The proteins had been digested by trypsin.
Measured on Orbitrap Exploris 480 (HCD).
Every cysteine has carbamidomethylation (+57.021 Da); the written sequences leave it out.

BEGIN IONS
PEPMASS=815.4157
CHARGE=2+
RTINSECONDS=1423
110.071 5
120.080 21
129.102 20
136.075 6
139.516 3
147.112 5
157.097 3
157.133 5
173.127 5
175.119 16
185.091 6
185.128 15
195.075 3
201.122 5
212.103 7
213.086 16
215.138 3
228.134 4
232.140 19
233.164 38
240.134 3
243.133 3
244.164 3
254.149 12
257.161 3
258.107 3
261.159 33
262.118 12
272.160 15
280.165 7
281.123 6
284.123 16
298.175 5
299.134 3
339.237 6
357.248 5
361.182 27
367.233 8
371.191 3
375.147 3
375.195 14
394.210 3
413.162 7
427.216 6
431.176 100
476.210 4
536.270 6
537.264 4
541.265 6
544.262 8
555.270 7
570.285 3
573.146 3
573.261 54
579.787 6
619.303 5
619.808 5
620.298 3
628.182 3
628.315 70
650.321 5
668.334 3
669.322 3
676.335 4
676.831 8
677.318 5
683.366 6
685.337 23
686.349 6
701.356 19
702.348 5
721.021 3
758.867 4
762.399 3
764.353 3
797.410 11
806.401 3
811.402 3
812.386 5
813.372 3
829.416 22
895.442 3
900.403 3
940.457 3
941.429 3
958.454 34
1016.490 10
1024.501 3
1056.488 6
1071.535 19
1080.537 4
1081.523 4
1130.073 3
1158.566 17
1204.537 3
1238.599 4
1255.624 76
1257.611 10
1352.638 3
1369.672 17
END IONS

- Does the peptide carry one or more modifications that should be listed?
  No reportable modification.

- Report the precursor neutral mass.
  First m/z − 1.00728, then × 2: 1628.817 Da.

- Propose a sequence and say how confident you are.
  LFNPSLEQKPDEGR (near certain, 99%)

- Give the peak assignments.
  120.080 (Imm-F) | 157.097 (internal PS-28) | 173.127 (internal SL-28) | 175.119 (y1) | 185.091 (internal PS) | 201.122 (internal SL) | 212.103 (internal NP) | 213.086 (internal PD) | 215.138 (internal LE-28) | 232.140 (y2) | 233.164 (a2) | 243.133 (internal LE) | 257.161 (internal QK) | 258.107 (internal EQ) | 261.159 (b2) | 262.118 (internal FN) | 280.165 (internal PSL-18) | 281.123 (internal NPS-18) | 298.175 (internal PSL) | 299.134 (internal NPS) | 361.182 (y3) | 371.191 (internal LEQ) | 427.216 (internal PSLE) | 476.210 (y4) | 536.270 (y9^2+) | 573.261 (y5) | 579.787 (y10^2+) | 619.808 (y11-17^2+) | 628.315 (y11^2+) | 676.335 (y12-18^2+) | 676.831 (y12-17^2+) | 683.366 (internal PSLEQK) | 685.337 (y12^2+) | 701.356 (y6) | 758.867 (y13^2+) | 806.401 (parent-18^2+) | 811.402 (y7-18) | 812.386 (y7-17) | 829.416 (y7) | 941.429 (y8-17) | 958.454 (y8) | 1071.535 (y9) | 1158.566 (y10) | 1238.599 (y11-17) | 1255.624 (y11) | 1352.638 (y12-17) | 1369.672 (y12)

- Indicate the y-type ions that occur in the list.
  y1, y2, y3, y4, y5, y6, y7, y8, y9, y10, y11, y12 and y13.

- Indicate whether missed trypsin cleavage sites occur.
  Missed cleavages: none.

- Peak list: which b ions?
  b2.

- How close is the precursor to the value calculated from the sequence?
  Calculated m/z: 815.4152; error: +0.6 ppm.